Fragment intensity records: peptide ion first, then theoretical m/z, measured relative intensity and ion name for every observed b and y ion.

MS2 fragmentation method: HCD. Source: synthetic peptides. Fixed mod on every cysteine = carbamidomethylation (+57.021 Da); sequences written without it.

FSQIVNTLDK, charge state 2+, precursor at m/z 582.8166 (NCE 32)
147.113 ... 150 "y1" / 235.108 ... 270 "b2" / 262.140 ... 270 "y2" / 345.195 ... 30 "y6^2" /
363.166 ... 280 "b3" / 375.224 ... 150 "y3" / 465.766 ... 20 "y8^2" / 476.271 ... 260 "y4" /
509.282 ... 20 "y9^2" / 575.319 ... 10 "b5" / 590.314 ... 550 "y5" / 689.383 ... 1000 "y6" /
802.467 ... 740 "y7" / 930.525 ... 250 "y8" / 1017.557 ... 270 "y9"

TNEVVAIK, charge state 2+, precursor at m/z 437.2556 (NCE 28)
147.113 ... 330 "y1" / 216.098 ... 490 "b2" / 260.197 ... 220 "y2" / 331.234 ... 390 "y3" /
345.140 ... 170 "b3" / 386.732 ... 50 "y7^2" / 430.302 ... 820 "y4" / 444.209 ... 50 "b4" /
529.371 ... 500 "y5" / 658.413 ... 1000 "y6" / 772.456 ... 370 "y7"

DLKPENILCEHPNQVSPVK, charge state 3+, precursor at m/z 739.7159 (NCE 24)
147.113 ... 40 "y1" / 229.118 ... 20 "b2" / 343.234 ... 40 "y3" / 357.213 ... 40 "b3" /
430.266 ... 30 "y4" / 434.748 ... 20 "y8^2" / 503.277 ... 20 "y9^2" / 647.814 ... 10 "y11^2" /
675.330 ... 60 "b11^2" / 704.356 ... 20 "y12^2" / 817.920 ... 30 "y14^2" / 844.907 ... 10 "b14^2" /
868.489 ... 90 "y8" / 882.441 ... 20 "y15^2" / 894.441 ... 20 "b15^2" / 930.967 ... 1000 "y16^2" /
937.957 ... 40 "b16^2" / 995.015 ... 30 "y17^2" / 1005.548 ... 20 "y9" / 1036.017 ... 30 "b18^2" /
1294.621 ... 20 "y11"

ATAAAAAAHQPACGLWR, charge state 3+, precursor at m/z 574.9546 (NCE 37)
173.092 ... 220 "b2" / 175.119 ... 90 "y1" / 244.129 ... 70 "b3" / 315.166 ... 70 "b4" /
361.198 ... 20 "y2" / 531.304 ... 60 "y4" / 562.775 ... 90 "y9^2" / 669.330 ... 30 "y12^2" /
691.334 ... 80 "y5" / 740.367 ... 70 "y14^2" / 762.372 ... 80 "y6" / 775.886 ... 30 "y15^2" /
859.424 ... 1000 "y7" / 987.483 ... 310 "y8" / 1124.542 ... 150 "y9" / 1195.579 ... 70 "y10"

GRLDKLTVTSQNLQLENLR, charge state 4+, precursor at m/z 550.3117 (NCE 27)
175.119 ... 82 "y1" / 288.203 ... 41 "y2" / 322.690 ... 82 "y5^2" / 386.719 ... 41 "y6^2" /
402.246 ... 163 "y3" / 438.577 ... 82 "b12^3" / 442.272 ... 61 "b8^2" / 443.261 ... 20 "y7^2" /
476.272 ... 102 "b13^3" / 492.795 ... 82 "b9^2" / 531.289 ... 469 "y4" / 536.311 ... 122 "b10^2" /
556.653 ... 20 "b15^3" / 570.336 ... 20 "b5" / 586.335 ... 41 "y15^3" / 600.341 ... 326 "b11^2" /
644.373 ... 837 "y5" / 657.362 ... 1000 "b12^2" / 658.352 ... 204 "y11^2" / 713.904 ... 224 "b13^2" /
714.406 ... 163 "y18^3" / 772.431 ... 408 "y6" / 777.934 ... 102 "b14^2" / 885.515 ... 20 "y7"

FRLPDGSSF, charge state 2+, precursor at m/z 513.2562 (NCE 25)
166.086 ... 1000 "y1" / 253.118 ... 700 "y2" / 304.177 ... 100 "b2" / 340.150 ... 20 "y3" /
343.685 ... 30 "b6^2" / 387.201 ... 90 "b7^2" / 397.172 ... 10 "y4" / 417.261 ... 120 "b3" /
430.717 ... 110 "b8^2" / 514.314 ... 20 "b4" / 609.251 ... 100 "y6" / 629.341 ... 170 "b5" /
686.362 ... 260 "b6" / 722.336 ... 90 "y7" / 773.394 ... 750 "b7" / 860.426 ... 890 "b8" /
878.437 ... 30 "y8"

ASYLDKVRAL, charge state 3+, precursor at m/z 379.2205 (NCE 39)
132.102 ... 210 "y1" / 159.076 ... 70 "b2" / 203.139 ... 50 "y2" / 293.705 ... 40 "y5^2" /
351.219 ... 70 "y6^2" / 359.240 ... 190 "y3" / 458.309 ... 480 "y4" / 586.404 ... 870 "y5" /
701.430 ... 1000 "y6" / 814.515 ... 430 "y7"

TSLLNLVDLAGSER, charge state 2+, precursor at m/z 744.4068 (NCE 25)
175.119 ... 30 "y1" / 189.087 ... 80 "b2" / 302.171 ... 400 "b3" / 304.162 ... 30 "y2" /
391.194 ... 60 "y3" / 415.255 ... 180 "b4" / 448.215 ... 340 "y4" / 519.252 ... 260 "y5" /
529.298 ... 130 "b5" / 537.283 ... 20 "y10^2" / 593.825 ... 50 "y11^2" / 632.336 ... 190 "y6" /
642.382 ... 220 "b6" / 650.367 ... 70 "y12^2" / 741.451 ... 90 "b7" / 747.363 ... 800 "y7" /
846.432 ... 1000 "y8" / 856.477 ... 40 "b8" / 959.516 ... 360 "y9" / 969.562 ... 30 "b9" /
1040.599 ... 30 "b10" / 1073.559 ... 690 "y10" / 1186.643 ... 220 "y11" / 1299.727 ... 30 "y12"